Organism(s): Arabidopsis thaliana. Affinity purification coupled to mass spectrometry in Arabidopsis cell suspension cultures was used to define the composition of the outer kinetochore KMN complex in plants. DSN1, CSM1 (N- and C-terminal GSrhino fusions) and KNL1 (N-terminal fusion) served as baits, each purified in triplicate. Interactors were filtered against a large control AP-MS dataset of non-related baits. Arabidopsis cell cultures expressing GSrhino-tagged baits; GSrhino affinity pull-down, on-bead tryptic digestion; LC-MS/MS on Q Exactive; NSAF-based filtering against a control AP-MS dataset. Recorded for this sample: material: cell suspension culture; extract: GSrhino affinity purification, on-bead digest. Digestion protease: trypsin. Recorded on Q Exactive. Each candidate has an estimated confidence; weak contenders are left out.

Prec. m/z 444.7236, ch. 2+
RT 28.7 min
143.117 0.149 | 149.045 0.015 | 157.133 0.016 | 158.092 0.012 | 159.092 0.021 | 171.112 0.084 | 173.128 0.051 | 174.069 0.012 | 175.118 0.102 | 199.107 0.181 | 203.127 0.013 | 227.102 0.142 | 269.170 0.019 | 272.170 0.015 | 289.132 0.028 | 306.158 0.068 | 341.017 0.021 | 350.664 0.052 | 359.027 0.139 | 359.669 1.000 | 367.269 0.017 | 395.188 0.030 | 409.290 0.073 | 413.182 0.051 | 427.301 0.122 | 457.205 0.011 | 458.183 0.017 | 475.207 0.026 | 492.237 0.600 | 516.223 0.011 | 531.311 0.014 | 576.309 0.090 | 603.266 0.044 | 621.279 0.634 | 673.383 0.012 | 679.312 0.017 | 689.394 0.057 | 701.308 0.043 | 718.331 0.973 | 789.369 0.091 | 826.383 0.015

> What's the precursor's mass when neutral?
Neutral mass: 887.433 Da; formula: (m/z − 1.00728) × 2.

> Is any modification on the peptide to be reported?
The answer is no.

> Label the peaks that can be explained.
a2 = 143.117, y1-NH3 = 158.092, immonium W = 159.092, b2 = 171.112, y1 = 175.118, internal PE-CO = 199.107, internal PE = 227.102, y2-NH3 = 289.132, y2 = 306.158, y5-H2O++ = 350.664, y5++ = 359.669, y6++ = 395.188, internal PEW = 413.182, y3-NH3 = 475.207, y3 = 492.237, y4-H2O = 603.266, y4 = 621.279, y5-NH3 = 701.308, y5 = 718.331, y6 = 789.369

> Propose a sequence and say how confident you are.
VAPEWMR
Chance of being right: 99%

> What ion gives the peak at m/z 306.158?
The ion y2 accounts for m/z 306.158: the last 2 residues (MR), charge 1+.

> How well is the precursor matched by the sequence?
Error in ppm: +0.3 (calculated m/z 444.7235).